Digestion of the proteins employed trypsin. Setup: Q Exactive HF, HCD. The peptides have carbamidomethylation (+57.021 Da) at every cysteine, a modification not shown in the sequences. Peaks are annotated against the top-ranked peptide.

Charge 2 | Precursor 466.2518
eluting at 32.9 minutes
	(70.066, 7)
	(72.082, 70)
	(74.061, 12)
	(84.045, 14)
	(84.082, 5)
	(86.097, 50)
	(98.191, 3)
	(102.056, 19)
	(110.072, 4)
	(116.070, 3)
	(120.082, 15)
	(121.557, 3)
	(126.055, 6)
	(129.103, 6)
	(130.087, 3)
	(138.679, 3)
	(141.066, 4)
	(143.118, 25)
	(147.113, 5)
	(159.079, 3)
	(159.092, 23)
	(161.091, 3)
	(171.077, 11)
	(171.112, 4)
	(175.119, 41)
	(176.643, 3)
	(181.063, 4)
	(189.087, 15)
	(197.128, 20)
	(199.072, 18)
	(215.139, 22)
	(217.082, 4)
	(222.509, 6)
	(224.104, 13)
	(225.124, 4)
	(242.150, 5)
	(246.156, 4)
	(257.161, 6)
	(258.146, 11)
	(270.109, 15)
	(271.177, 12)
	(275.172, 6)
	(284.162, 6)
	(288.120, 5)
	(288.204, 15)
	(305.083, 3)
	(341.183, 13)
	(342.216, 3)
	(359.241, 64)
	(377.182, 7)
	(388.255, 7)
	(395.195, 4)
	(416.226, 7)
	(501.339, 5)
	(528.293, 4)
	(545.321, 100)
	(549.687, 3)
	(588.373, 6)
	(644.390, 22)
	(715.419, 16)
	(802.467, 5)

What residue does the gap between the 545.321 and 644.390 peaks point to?
Measured gap 99.069 versus residue mass 99.068: a match to valine (V).

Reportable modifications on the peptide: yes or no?
No, none to report.

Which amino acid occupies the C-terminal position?
Residue: arginine (R).

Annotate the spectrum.
175.119 (y(1) +R); 288.204 (y(2) +L); 359.241 (y(3) +A); 545.321 (y(4) +W); 644.390 (y(5) +V); 802.467 (y(7) +SA); 217.082 (b(2) +ES); 288.120 (b(3) +A); 271.177 (y(2)-NH3); 342.216 (y(3)-NH3); 528.293 (y(4)-NH3); 199.072 (b(2)-H2O); 270.109 (b(3)-H2O); 102.056 (a(1)); 189.087 (a(2)); 143.118 (internal AV-CO); 171.112 (internal AV); 258.146 (internal SAV); 72.082 (V immonium); 84.045 (E-H2O immonium); 86.097 (L/I immonium); 159.092 (W immonium)

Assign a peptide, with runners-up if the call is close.
ESAVWALR, 0.90

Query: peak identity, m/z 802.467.
Peak at m/z 802.467, assigned y(7): the last 7 residues (SAVWALR), charge 1+.

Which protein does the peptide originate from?
Small ribosomal subunit protein uS9m (SMACR_02672, A0A8S9A3G5), residues 233 to 240.

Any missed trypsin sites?
No missed sites.

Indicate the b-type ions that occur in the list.
b2 and b3.